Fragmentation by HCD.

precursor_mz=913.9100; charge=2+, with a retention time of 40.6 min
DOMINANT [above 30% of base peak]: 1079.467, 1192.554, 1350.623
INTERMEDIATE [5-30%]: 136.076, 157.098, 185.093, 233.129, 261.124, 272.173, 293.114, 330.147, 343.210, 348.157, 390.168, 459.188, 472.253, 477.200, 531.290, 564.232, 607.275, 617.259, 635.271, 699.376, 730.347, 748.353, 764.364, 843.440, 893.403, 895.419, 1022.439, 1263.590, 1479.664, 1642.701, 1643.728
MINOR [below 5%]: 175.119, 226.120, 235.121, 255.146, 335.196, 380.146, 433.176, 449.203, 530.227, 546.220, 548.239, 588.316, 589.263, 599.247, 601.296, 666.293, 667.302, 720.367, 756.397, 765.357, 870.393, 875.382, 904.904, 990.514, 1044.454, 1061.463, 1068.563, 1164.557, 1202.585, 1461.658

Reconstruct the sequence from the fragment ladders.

Precursor m/z 913.9100, charge 2+, neutral mass 1825.805 Da.

Series: y; read from: C-terminus; start: water plus a proton (19.018):
y1 175.119: +156.101 = R
y2 272.173: +97.054 = P
y3 343.210: +71.037 = A
y4 472.253: +129.043 = E
y5 601.296: +129.043 = E
y6 764.364: +163.068 = Y
y7 893.403: +129.039 = E
y8 1022.439: +129.036 = E
y9 1079.467: +57.028 = G
y10 1192.554: +113.087 = L/I
y11 1263.590: +71.036 = A
y12 1350.623: +87.033 = S
y13 1479.664: +129.041 = E
Difference between MH+ and the last y ion: 347.15 = a stretch that the mass alone does not identify

b ladder, starting at 1.007 for a proton, read from the N-terminus:
b2 185.093: +184.086 = possibly P + S
b3 348.157: +163.064 = Y
b4 477.200: +129.043 = E
b5 564.232: +87.032 = S
b6 635.271: +71.039 = A
b7 748.353: +113.082 = L/I

These steps get as far as [184.086]YESALGEEYEEAPR, leaving the gaps open. Mass does not tell L from I, so L stands for either.

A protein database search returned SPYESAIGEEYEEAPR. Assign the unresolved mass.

Gap 184.086 -> SP (184.085)
Peptide mass: 1825.801 Da (calculated).

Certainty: 99%
Labelled peaks:
136.076 → immonium Y
157.098 → a2
175.119 → y1
185.093 → b2
233.129 → int PY-CO
255.146 → y2-NH3
261.124 → int PY
272.173 → y2
293.114 → int YE
330.147 → b3-H2O
343.210 → y3
348.157 → b3
380.146 → int YES
390.168 → int PYE
449.203 → a4
459.188 → b4-H2O
472.253 → y4
477.200 → b4
546.220 → b5-H2O
548.239 → int PYESA
564.232 → b5
601.296 → y5
607.275 → a6
617.259 → b6-H2O
635.271 → b6
667.302 → y12-NH3^2
730.347 → b7-H2O
748.353 → b7
764.364 → y6
870.393 → y15^2
893.403 → y7
904.904 → precursor-H2O^2
1022.439 → y8
1061.463 → y9-H2O
1079.467 → y9
1192.554 → y10
1263.590 → y11
1350.623 → y12
1461.658 → y13-H2O
1479.664 → y13